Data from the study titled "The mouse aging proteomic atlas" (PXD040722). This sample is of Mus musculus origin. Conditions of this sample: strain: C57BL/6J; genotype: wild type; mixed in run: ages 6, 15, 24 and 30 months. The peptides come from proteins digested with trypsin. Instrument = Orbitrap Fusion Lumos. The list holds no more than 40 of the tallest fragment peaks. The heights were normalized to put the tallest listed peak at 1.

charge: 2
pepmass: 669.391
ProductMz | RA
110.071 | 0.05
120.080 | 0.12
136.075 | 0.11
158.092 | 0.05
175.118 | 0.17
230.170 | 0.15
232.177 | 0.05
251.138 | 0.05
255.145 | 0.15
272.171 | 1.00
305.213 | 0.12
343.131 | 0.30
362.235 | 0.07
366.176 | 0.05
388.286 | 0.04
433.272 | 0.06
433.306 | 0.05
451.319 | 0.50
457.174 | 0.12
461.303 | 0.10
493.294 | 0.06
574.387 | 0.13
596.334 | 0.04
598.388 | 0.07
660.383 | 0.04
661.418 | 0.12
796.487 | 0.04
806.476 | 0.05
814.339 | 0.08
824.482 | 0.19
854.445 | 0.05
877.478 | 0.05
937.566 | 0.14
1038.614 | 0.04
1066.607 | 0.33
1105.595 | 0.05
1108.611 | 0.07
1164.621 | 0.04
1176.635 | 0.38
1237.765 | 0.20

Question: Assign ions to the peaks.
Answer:
175.12,y1
272.17,y2
877.48,y7
362.24,b1
461.30,b2
574.39,b3
661.42,b4
824.48,b5
937.57,b6
1066.61,b7
158.09,y1-17
255.15,y2-17
806.48,b5-18
433.31,a2
796.49,a5
1038.61,a7
660.38,precursor-18(2+)
136.08,immonium Y
305.21,intact tag

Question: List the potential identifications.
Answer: [+304.2071]-GVLSYLEPR, probability 0.99

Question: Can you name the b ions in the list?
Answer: b1, b2, b3, b4, b5, b6 and b7.